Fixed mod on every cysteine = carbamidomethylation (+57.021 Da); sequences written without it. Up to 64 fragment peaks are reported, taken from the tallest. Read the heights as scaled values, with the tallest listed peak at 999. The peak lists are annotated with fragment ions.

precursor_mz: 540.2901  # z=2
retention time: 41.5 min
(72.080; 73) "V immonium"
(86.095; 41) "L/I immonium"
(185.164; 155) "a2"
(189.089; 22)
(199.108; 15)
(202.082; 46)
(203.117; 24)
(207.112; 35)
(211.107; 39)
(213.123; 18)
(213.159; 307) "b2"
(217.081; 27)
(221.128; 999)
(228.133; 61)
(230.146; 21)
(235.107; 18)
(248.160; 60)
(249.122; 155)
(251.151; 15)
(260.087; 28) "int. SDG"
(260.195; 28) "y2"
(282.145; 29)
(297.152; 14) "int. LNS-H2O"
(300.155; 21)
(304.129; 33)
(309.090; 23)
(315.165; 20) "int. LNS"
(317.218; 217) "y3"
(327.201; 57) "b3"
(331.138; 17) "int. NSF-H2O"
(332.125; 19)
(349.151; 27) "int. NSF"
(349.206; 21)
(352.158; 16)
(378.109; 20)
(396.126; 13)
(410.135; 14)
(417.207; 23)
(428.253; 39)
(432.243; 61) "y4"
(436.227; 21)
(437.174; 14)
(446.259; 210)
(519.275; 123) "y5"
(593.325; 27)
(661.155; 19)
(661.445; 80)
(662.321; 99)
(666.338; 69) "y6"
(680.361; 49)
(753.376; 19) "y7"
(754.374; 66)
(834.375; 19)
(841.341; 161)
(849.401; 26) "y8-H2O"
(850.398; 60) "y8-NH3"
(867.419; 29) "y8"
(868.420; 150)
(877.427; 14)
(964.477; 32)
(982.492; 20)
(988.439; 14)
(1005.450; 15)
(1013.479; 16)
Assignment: VLNSFSDGLK
Confidence: confident, 99%
Bonds covered: 7 of 9
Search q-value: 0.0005
Precursor neutral mass: 1078.566 Da
Order not shown by the fragments: V1-L2, L9-K10

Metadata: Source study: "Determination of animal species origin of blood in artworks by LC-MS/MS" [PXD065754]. Sample details: extract: tryptic peptide digest. The digest was prepared with trypsin. Note that the instrument was timsTOF HT.